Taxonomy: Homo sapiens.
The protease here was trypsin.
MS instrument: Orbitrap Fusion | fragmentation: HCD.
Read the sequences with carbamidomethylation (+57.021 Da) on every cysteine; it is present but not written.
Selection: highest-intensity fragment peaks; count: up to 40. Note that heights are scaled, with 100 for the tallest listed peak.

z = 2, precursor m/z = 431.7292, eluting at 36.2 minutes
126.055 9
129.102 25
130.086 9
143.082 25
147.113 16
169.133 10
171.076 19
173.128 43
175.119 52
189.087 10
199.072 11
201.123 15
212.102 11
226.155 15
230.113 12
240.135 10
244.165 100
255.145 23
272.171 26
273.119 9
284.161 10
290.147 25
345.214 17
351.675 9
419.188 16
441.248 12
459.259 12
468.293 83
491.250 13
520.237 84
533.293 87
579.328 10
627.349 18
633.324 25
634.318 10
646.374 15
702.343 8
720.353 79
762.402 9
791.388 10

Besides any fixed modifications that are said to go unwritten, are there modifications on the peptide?
No, none to report.

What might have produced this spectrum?
ESISTTPK (secure, 99%)

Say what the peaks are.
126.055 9 unknown
129.102 25 y1-H2O
130.086 9 y1-NH3
143.082 25 unknown
147.113 16 y1
169.133 10 unknown
171.076 19 unknown
173.128 43 unknown
175.119 52 unknown
189.087 10 a2
199.072 11 b2-H2O
201.123 15 unknown
212.102 11 unknown
226.155 15 y2-H2O
230.113 12 unknown
240.135 10 unknown
244.165 100 y2
255.145 23 unknown
272.171 26 unknown
273.119 9 unknown
284.161 10 unknown
290.147 25 unknown
345.214 17 y3
351.675 9 unknown
419.188 16 unknown
441.248 12 unknown
459.259 12 unknown
468.293 83 unknown
491.250 13 unknown
520.237 84 unknown
533.293 87 y5
579.328 10 unknown
627.349 18 unknown
633.324 25 unknown
634.318 10 unknown
646.374 15 y6
702.343 8 unknown
720.353 79 unknown
762.402 9 unknown
791.388 10 unknown
Further peaks fit a co-eluting peptide: AASLTEDR [z=2] - b2 143.082, y1 175.119, b3 230.113, y2 290.147, y3 419.188, y4 520.237, y5 633.324, y6 720.353, y7 791.388